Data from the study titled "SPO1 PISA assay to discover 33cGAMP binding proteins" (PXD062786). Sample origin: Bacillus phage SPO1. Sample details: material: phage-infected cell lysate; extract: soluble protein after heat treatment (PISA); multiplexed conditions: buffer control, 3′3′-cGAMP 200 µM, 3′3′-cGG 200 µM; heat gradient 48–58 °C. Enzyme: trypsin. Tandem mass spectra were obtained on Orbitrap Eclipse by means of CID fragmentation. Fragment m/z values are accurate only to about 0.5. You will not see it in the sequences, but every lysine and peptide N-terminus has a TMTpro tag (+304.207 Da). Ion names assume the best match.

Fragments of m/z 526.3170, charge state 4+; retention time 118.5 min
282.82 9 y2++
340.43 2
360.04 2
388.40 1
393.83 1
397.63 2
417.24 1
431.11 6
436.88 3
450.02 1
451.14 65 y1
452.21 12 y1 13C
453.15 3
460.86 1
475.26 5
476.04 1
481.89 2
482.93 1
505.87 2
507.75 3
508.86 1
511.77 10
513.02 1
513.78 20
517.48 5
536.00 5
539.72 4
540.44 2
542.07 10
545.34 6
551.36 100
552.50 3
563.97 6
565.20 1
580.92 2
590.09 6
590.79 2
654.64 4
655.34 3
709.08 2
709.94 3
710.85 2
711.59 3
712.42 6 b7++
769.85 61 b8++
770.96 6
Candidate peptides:
* KLDLTEDDIK (prob. 0.98)
Mods: only the fixed ones; Calculated mass: 2101.2452 Da; Bonds covered: 3 of 9; Observed mass: 2101.239 Da